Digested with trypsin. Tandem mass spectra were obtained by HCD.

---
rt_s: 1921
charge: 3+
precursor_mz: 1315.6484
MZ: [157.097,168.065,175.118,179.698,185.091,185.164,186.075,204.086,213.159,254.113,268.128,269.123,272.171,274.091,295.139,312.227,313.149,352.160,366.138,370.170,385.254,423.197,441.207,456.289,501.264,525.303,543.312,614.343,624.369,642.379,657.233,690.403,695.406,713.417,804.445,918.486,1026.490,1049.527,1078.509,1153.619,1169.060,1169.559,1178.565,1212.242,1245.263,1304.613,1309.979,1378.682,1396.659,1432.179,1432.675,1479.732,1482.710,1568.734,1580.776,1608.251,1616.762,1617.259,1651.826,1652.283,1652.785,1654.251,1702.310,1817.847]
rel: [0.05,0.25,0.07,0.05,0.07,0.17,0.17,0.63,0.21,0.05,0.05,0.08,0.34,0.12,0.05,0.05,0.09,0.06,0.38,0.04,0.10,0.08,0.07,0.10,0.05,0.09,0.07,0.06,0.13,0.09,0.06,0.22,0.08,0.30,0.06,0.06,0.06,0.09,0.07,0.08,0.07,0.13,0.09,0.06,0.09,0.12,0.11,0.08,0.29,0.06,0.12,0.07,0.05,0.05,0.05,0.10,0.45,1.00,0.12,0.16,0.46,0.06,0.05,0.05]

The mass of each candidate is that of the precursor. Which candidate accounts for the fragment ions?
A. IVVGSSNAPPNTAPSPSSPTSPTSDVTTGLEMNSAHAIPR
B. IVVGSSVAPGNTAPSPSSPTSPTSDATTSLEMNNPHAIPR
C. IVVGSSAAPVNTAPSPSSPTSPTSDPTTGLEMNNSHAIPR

The answer is IVVGSSVAPGNTAPSPSSPTSPTSDATTSLEMNNPHAIPR, option B. Matches (b and y ions) = 7 for A, 26 for B and 8 for C.

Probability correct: 0.99
Assigned peaks: {"175.118": "y1", "272.171": "y2", "385.254": "y3", "690.403": "y6", "804.445": "y7", "918.486": "y8", "1049.527": "y9", "1178.565": "y10", "1378.682": "y12", "1479.732": "y13", "1580.776": "y14", "1651.826": "y15", "1026.490": "y19^2", "1169.060": "y22^2", "1304.613": "y25^2", "1396.659": "y27^2", "1432.179": "y28^2", "1482.710": "y29^2", "1616.762": "y32^2", "1652.283": "y33^2", "213.159": "b2", "312.227": "b3", "543.312": "b6", "642.379": "b7", "713.417": "b8", "1153.619": "b13", "1608.251": "y32-17^2", "525.303": "b6-18", "624.369": "b7-18", "695.406": "b8-18", "185.164": "a2", "1309.979": "precursor-17^3", "157.097": "int(VG)", "185.091": "int(PS)", "269.123": "int(PGN)", "370.170": "int(PGNT)", "441.207": "int(PGNTA)", "1169.559": "y22^2 isotope", "1432.675": "y28^2 isotope", "1617.259": "y32^2 isotope", "1652.785": "y33^2 isotope"}